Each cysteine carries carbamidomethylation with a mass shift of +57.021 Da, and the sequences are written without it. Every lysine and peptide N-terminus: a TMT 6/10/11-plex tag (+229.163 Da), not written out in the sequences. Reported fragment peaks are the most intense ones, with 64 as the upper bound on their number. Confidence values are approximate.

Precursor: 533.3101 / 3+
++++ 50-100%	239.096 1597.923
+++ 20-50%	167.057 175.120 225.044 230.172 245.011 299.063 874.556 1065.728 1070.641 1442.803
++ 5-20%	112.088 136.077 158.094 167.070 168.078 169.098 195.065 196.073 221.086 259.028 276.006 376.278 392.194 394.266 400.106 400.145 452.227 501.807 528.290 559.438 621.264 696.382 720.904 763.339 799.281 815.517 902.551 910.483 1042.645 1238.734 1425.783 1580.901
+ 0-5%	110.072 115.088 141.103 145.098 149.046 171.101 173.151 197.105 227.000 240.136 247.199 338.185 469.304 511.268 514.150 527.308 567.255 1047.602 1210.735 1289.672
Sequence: KNNSPAPAANR (prob. 99%)
Calculated monoisotopic mass: 1596.9102 Da
Error: -1.1 ppm
Explained intensity: 38%
Cleavages seen: 5 of 10
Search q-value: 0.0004
Measured neutral mass: 1596.908 Da
Stretches of unproven order: K1-N3, P5-A6, P7-A8, A9-N10
Peaks accounted for: 175.120: y1; 528.290: y5; 696.382: y7; 815.517: b3; 902.551: b4; 1070.641: b6; 1238.734: b8; 158.094: y1-NH3; 511.268: y5-NH3; 559.438: a1; 874.556: a4; 1042.645: a6; 1210.735: a8; 527.308: prec-H2O+++; 1597.923: prec; 112.088: imm(R-NH3); 230.172: cleaved tag

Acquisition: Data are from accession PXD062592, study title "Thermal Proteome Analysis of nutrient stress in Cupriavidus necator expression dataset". Sample from Cupriavidus necator H16. Conditions of this sample: strain: H16; material: cells. The peptides come from proteins digested with trypsin. Data were collected on Q Exactive. These are deconvoluted peaks, so an ion of higher charge, the precursor included, can appear at its 1+ m/z.